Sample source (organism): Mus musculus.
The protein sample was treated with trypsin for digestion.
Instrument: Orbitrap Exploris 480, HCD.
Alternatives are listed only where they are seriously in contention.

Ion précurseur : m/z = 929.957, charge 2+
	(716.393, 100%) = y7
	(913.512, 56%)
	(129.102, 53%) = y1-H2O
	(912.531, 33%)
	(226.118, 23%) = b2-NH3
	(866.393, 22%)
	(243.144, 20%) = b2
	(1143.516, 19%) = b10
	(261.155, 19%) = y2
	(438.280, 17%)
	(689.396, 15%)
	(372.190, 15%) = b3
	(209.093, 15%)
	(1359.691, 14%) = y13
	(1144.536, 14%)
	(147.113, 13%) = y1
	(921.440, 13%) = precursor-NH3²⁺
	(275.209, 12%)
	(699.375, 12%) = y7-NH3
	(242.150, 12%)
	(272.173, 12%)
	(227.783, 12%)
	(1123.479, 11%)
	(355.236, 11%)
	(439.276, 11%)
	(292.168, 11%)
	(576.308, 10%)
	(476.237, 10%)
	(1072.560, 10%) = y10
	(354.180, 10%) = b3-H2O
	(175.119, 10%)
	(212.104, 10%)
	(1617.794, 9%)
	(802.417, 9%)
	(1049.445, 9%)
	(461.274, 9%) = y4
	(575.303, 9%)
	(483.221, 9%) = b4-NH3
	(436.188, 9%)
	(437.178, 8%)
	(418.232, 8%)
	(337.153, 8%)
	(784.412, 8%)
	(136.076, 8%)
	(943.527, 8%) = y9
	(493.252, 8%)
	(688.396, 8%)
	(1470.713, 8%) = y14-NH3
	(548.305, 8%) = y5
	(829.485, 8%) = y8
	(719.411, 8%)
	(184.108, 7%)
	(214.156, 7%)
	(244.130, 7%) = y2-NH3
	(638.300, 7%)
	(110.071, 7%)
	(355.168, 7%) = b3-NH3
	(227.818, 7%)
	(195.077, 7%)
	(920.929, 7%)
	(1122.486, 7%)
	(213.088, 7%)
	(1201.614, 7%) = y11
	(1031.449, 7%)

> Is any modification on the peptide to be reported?
No modification to report.

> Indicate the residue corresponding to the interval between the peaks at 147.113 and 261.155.
They sit 114.042 apart, and that matches asparagine (N) (residue mass 114.043).

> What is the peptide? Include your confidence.
NKEQSAEENIPASSLNK
P(correct): 0.99

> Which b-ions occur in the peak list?
b2, b3 and b10.